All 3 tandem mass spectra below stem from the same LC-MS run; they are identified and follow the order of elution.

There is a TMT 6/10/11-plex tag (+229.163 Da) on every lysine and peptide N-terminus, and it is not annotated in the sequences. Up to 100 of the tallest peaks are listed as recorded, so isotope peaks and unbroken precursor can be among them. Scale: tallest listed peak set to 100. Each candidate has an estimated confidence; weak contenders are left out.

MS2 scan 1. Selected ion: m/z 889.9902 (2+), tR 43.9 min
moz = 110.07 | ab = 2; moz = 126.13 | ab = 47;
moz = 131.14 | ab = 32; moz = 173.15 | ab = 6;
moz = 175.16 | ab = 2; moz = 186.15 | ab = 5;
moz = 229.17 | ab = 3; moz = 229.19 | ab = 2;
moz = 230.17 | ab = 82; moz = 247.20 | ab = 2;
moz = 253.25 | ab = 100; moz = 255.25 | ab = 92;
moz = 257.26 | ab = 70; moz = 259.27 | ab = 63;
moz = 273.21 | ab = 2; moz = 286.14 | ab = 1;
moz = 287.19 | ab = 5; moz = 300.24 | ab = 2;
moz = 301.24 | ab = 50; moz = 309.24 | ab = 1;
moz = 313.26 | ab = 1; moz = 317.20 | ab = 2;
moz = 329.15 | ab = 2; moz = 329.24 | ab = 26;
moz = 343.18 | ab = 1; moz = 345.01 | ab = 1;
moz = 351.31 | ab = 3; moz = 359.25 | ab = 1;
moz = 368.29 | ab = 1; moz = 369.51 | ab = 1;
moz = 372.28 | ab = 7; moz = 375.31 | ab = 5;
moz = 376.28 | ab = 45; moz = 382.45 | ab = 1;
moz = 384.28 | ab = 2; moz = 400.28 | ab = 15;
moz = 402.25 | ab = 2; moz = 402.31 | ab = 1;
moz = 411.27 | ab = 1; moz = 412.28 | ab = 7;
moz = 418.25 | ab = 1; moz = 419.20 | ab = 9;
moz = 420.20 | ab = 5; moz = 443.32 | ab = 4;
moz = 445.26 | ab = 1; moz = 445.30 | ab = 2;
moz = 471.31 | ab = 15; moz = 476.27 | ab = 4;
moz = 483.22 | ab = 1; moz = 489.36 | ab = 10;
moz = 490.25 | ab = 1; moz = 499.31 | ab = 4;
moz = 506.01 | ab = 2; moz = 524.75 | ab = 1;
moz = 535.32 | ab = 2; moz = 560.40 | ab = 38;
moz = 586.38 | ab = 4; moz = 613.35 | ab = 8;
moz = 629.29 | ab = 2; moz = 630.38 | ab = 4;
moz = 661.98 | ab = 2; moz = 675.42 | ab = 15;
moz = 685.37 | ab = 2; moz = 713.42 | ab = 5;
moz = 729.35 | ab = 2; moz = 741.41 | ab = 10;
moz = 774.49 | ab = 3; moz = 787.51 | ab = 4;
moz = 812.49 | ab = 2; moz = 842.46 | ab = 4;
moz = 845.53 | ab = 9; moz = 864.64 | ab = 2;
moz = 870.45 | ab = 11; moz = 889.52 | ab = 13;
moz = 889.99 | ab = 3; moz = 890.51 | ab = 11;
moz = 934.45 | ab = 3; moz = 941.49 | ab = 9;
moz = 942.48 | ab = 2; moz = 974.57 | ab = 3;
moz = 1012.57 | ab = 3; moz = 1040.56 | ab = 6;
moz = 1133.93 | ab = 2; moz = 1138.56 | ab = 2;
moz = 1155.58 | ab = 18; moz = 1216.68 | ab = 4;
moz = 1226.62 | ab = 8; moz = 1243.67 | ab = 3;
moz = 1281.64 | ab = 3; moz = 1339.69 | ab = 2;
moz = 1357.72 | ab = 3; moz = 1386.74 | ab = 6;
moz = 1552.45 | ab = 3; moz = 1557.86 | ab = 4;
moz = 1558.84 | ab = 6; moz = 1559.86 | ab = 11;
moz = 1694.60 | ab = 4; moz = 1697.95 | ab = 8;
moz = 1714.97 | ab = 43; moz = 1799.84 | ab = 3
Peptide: VM[+15.9949]SNQEAVDAIK
Certainty: 99%
Modifications: oxidation on M2
Matched intensity: 43%
Bond coverage: 10 of 11
Residues whose order the peaks leave open: N4-Q5
Identified fragments:
  126.13 tag reporter
  131.14 tag reporter
  230.17 tag ion
  286.14 int AVD
  301.24 a1
  329.15 int QEA
  329.24 b1
  359.25 y1-NH3
  376.28 y1
  412.28 b2-CH4SO
  476.27 b2
  489.36 y2
  499.31 b3-CH4SO
  560.40 y3
  613.35 b4-CH4SO
  675.42 y4
  741.41 b5-CH4SO
  774.49 y5
  845.53 y6
  870.45 b6-CH4SO
  889.99 prec(2+)
  934.45 b6
  941.49 b7-CH4SO
  974.57 y7
  1040.56 b8-CH4SO
  1155.58 b9-CH4SO
  1216.68 y9
  1226.62 b10-CH4SO
  1386.74 y11-CH4SO

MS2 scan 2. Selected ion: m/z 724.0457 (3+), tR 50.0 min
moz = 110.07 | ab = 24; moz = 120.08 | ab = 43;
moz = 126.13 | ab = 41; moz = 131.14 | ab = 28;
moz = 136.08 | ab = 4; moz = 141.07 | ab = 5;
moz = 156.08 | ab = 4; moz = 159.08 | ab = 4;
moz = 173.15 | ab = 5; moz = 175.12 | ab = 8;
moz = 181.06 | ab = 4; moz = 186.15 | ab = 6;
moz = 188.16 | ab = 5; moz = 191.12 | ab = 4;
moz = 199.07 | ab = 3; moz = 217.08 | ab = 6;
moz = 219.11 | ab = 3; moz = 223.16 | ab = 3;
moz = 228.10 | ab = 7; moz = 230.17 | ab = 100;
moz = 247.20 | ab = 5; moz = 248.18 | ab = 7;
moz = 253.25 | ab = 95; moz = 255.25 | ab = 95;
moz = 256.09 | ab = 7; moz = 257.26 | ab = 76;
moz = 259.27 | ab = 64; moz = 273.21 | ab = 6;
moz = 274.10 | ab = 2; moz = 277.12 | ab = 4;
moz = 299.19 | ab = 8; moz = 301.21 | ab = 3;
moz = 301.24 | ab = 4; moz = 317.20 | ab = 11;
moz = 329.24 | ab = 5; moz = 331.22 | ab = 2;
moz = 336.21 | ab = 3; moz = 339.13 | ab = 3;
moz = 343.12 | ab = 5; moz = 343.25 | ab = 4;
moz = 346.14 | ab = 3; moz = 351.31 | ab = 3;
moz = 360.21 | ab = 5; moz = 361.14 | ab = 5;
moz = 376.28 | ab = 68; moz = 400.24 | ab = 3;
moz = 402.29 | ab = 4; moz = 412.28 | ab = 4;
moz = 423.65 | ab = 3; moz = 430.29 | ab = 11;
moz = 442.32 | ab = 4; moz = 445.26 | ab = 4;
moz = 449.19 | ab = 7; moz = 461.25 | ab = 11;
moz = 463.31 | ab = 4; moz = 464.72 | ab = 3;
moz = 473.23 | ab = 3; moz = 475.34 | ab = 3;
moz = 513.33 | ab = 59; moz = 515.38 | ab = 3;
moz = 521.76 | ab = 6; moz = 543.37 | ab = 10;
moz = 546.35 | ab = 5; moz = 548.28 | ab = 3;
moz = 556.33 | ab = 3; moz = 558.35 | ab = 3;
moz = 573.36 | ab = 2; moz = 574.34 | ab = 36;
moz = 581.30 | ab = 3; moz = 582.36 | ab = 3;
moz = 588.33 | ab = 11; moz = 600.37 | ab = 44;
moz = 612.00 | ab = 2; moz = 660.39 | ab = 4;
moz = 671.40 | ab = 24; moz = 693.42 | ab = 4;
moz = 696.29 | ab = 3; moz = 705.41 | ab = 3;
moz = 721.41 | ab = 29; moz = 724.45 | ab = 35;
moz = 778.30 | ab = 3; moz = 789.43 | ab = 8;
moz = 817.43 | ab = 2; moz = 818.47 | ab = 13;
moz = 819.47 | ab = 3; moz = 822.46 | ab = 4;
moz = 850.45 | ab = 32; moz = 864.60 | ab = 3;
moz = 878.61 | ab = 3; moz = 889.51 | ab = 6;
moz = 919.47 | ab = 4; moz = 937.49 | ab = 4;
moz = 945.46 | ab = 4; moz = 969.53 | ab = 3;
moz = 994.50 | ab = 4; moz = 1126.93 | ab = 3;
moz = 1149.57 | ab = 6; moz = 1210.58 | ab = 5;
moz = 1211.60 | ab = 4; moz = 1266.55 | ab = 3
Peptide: GTIFENGM[+15.9949]DAAFASHK
Certainty: 90%
Modifications: oxidation on M8
Matched intensity: 36%
Bond coverage: 6 of 15
Residues whose order the peaks leave open: G1-A10
Identified fragments:
  110.07 imm H
  120.08 imm F
  126.13 tag reporter
  131.14 tag reporter
  230.17 tag ion
  336.21 y4(2+)
  376.28 y1
  445.26 y6(2+)
  513.33 y2
  582.36 y3-H2O
  600.37 y3
  671.40 y4
  818.47 y5
  819.47 y5 isotope
  889.51 y6

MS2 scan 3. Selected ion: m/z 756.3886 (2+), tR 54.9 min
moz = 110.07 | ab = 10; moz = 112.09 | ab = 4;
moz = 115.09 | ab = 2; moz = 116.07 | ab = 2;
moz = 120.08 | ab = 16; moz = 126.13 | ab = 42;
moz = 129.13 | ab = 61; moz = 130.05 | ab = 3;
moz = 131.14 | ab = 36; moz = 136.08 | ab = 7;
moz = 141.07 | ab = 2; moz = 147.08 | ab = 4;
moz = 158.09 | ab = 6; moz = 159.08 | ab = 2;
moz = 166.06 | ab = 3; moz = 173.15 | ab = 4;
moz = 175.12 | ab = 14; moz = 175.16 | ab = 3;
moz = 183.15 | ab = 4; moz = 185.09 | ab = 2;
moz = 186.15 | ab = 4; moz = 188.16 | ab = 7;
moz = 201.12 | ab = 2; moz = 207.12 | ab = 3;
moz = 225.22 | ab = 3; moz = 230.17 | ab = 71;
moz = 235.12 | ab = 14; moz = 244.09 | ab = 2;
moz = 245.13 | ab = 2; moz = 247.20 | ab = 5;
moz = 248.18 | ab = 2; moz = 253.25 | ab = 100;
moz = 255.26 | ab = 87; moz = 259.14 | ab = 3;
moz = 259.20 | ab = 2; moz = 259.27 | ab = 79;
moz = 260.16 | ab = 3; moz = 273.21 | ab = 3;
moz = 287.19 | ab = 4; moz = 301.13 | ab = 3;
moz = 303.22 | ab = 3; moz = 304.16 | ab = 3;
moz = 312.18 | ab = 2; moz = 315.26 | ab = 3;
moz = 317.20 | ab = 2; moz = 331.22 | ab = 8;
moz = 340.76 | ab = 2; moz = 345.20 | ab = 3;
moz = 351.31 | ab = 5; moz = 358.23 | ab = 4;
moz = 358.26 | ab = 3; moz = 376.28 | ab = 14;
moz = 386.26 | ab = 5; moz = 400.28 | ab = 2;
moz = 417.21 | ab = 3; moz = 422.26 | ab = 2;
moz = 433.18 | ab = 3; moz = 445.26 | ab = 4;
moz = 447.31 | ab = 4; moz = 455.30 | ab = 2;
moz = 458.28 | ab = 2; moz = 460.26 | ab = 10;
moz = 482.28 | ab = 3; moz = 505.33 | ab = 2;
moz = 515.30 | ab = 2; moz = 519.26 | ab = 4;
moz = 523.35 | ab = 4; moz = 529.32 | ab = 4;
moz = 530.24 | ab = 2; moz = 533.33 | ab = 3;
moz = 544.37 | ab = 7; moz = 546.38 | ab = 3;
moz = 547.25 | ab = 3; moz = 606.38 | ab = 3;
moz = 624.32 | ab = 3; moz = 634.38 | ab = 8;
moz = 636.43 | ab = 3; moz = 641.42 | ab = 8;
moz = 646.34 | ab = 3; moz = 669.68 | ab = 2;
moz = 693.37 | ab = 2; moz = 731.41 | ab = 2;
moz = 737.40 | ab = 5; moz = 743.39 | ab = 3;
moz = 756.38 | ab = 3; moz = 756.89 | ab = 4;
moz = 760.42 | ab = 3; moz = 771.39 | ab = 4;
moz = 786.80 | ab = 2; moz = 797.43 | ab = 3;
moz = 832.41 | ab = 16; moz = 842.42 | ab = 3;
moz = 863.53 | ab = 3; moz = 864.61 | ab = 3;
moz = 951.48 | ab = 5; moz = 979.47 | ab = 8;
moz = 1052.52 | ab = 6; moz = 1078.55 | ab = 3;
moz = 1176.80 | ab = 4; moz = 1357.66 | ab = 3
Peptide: TEWEGFVTGTR
Certainty: 90%
Modifications: only the fixed ones
Matched intensity: 37%
Bond coverage: 8 of 10
Residues whose order the peaks leave open: T8-T10
Identified fragments:
  112.09 imm R-NH3
  120.08 imm F
  126.13 tag reporter
  129.13 tag reporter
  131.14 tag reporter
  158.09 y1-NH3
  175.12 y1
  230.17 tag ion
  259.14 y2-NH3
  303.22 a1
  331.22 b1
  417.21 y4-NH3
  460.26 b2
  646.34 b3
  737.40 y7
  832.41 b5
  951.48 a6
  979.47 b6
  1052.52 y9
  1078.55 b7

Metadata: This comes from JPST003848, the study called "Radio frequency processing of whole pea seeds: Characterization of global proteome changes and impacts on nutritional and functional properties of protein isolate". Source organism: Lathyrus oleraceus subsp. oleraceus. Recorded for this sample: material: seed protein isolate. Digestion: trypsin. The instrument in this experiment was Q Exactive.